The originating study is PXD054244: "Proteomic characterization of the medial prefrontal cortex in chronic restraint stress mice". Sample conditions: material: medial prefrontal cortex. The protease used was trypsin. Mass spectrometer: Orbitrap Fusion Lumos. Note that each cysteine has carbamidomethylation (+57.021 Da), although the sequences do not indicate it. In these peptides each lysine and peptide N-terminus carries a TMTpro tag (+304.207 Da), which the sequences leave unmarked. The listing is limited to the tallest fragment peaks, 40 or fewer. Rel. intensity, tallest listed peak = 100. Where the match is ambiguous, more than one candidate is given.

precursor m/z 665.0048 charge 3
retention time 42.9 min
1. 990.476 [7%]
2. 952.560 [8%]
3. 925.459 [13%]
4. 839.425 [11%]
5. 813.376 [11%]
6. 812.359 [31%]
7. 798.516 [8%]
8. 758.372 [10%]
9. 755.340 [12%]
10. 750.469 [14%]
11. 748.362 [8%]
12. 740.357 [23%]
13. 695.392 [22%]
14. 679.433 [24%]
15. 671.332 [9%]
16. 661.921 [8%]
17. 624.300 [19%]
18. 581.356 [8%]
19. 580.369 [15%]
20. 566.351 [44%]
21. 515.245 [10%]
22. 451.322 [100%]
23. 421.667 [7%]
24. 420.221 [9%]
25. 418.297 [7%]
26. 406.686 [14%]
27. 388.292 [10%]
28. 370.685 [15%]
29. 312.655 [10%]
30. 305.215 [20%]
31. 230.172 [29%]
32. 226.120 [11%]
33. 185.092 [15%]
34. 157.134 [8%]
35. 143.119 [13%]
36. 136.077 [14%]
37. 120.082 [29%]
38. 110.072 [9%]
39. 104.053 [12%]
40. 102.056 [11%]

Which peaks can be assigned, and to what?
[(451.32, "y1+ +K"), (580.37, "y2+ +E"), (695.39, "y3+ +D"), (624.30, "b3+ +M[Oxidation]DG"), (755.34, "b4+ +M"), (812.36, "b5+ +G"), (748.36, "b5-CH4SO+"), (102.06, "immonium E"), (104.05, "immonium M"), (305.22, "tag ion")]

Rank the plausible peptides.
M[Oxidation]DGMGIEMIDEK
Confidence: confident

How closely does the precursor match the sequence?
Expected m/z 665.0027; deviation +3.1 ppm.

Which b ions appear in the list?
b3, b4 and b5.

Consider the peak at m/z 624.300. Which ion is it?
That peak, m/z 624.300, is b3+: the first 3 residues (MDG), charge 1+.

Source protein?
Laminin subunit alpha-2 (Lama2, Q60675), residues 2981 to 2992.